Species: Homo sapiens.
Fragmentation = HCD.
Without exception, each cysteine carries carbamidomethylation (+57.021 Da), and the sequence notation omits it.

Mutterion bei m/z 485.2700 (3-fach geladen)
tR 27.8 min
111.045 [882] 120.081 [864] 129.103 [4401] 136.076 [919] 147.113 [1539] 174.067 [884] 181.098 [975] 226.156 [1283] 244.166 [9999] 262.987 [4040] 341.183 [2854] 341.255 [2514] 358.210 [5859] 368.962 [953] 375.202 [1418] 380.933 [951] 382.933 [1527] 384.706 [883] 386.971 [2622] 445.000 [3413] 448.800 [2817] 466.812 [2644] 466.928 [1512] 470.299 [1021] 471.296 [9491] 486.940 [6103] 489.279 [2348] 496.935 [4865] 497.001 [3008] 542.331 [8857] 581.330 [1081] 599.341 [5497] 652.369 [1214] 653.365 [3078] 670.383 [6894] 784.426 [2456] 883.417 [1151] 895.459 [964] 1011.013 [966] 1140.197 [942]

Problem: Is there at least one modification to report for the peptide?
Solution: No.

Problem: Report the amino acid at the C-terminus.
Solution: Lysine, i.e. K.

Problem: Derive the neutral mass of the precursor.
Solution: 1452.788 Da, from (m/z − 1.00728) × 3.

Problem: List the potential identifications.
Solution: {"KVLEEANQAINPK": 0.90}

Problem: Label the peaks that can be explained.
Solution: {"y1-H2O": 129.103, "y1": 147.113, "y2-H2O": 226.156, "y2": 244.166, "y3-NH3": 341.183, "b3": 341.255, "y3": 358.210, "b4": 470.299, "y4": 471.296, "y5": 542.331, "b5-H2O": 581.330, "b5": 599.341, "b6-H2O": 652.369, "y6-NH3": 653.365, "b6": 670.383, "b7": 784.426, "b8-NH3": 895.459}

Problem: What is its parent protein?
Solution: Probable ATP-dependent RNA helicase DDX17 (DDX17, Q92841), residues 535 to 547.

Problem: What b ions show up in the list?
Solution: b3, b4, b5, b6 and b7.